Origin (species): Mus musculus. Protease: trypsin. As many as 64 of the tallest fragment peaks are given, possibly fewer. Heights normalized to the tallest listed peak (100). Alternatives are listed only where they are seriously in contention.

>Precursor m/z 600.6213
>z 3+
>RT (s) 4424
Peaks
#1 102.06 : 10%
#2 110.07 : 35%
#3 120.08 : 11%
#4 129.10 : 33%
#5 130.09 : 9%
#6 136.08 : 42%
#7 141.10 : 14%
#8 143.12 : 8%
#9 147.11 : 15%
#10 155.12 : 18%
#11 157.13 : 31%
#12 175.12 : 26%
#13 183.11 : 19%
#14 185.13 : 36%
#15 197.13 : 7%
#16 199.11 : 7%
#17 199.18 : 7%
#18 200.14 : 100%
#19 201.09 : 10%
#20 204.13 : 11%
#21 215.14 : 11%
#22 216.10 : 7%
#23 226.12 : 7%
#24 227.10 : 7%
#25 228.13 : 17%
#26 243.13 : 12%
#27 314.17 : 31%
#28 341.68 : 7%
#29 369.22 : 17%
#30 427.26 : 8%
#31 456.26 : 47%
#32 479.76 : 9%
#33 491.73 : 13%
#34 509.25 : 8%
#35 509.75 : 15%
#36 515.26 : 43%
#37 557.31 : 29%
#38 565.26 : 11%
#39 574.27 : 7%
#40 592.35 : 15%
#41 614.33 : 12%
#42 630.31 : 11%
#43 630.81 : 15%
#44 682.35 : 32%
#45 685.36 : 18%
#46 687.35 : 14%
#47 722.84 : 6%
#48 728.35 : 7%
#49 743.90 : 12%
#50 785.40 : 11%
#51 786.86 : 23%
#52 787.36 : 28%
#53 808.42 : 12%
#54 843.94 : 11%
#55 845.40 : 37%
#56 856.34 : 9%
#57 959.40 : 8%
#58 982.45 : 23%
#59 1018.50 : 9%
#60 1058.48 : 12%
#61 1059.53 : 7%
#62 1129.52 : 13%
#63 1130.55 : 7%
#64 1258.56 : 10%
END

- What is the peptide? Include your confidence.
  NIGASVEFHC(+57.02)AVPNER (confidence 0.99)

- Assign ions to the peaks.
  m/z 175.12: y1 +R
m/z 515.26: y4 +PNE
m/z 614.33: y5 +V
m/z 685.36: y6 +A
m/z 845.40: y7 +C(+57.02)
m/z 982.45: y8 +H
m/z 491.73: y8^2+
m/z 1129.52: y9 +F
m/z 565.26: y9^2+
m/z 1258.56: y10 +E
m/z 722.84: y12^2+ +SV
m/z 786.86: y14^2+ +GA
m/z 228.13: b2 +NI
m/z 200.14: a2
m/z 216.10: int(GAS)
m/z 102.06: immonium E
m/z 110.07: immonium H
m/z 120.08: immonium F
m/z 787.36: y14^2+ isotope

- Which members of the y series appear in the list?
  y1, y4, y5, y6, y7, y8, y9, y10, y12 and y14.

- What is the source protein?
  Basement membrane-specific heparan sulfate proteoglycan core protein (Hspg2, Q05793), residues 2733 to 2748.